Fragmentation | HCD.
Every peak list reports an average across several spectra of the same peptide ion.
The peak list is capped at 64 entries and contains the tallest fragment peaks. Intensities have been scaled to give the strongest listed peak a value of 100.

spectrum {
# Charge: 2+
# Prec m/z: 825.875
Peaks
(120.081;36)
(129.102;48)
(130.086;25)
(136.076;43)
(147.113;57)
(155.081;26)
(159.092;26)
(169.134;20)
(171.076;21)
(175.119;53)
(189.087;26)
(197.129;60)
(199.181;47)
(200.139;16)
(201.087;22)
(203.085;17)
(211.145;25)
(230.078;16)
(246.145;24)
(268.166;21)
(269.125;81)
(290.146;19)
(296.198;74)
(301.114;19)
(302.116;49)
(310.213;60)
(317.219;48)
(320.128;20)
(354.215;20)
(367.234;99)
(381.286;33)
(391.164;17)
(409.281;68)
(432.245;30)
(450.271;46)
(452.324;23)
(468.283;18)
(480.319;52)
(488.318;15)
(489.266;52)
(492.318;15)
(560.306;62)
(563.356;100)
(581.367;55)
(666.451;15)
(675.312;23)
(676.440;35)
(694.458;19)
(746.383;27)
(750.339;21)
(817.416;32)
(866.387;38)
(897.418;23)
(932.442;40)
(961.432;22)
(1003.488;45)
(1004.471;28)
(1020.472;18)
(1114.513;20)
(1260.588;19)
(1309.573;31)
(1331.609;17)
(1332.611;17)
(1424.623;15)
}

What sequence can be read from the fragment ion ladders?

The 2+ precursor ion, m/z 825.875, has neutral mass 1649.735 Da.

y ladder, read from the C-terminal end, beginning with water plus a proton (19.018):
y1 147.113: +128.095 = K
y3 317.219: +170.106 = a gap that could be A + V, or G + L/I
y4 432.245: +115.026 = maybe D
y5 489.266: +57.021 = G
y6 560.306: +71.040 = A
y7 746.383: +186.077 = W
y8 817.416: +71.033 = A
y9 932.442: +115.026 = D
y10 1003.488: +71.046 = A
y12 1260.588: +257.100 = a gap that could be A + W, or E + Q
Mass difference, last y ion to MH+: 390.15 = a stretch that the mass alone does not identify

b series, reading in from the N-terminus, initial value a proton (1.007):
b2 189.087: +188.080 = a gap that could be G + M, or S + T
b3 320.128: +131.041 = M
b4 391.164: +71.036 = A

Result: [188.080]MA[257.100]ADAWAG[115.026][170.106]K, incomplete where a mass is shown.

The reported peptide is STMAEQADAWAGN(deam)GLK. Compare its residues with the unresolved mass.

The gap of 188.080 is ST, calculated 188.080.
The gap of 257.100 is EQ, calculated 257.101.
The gap of 115.026 is N(deam), calculated 115.027.
The gap of 170.106 is GL, calculated 170.106.
Its calculated mass is 1649.736 Da, and the precursor gives 1649.735.

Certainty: confident
Explained peaks: 129.102 -> y1-H2O; 130.086 -> y1-NH3; 147.113 -> y1; 159.092 -> immonium W; 171.076 -> b2-H2O; 189.087 -> b2; 230.078 -> internal GN(deam)G; 301.114 -> internal AGN(deam)G; 302.116 -> b3-H2O; 317.219 -> y3; 320.128 -> b3; 391.164 -> b4; 432.245 -> y4; 489.266 -> y5; 560.306 -> y6; 746.383 -> y7; 817.416 -> y8; 932.442 -> y9; 1003.488 -> y10; 1114.513 -> y11-NH3; 1260.588 -> y12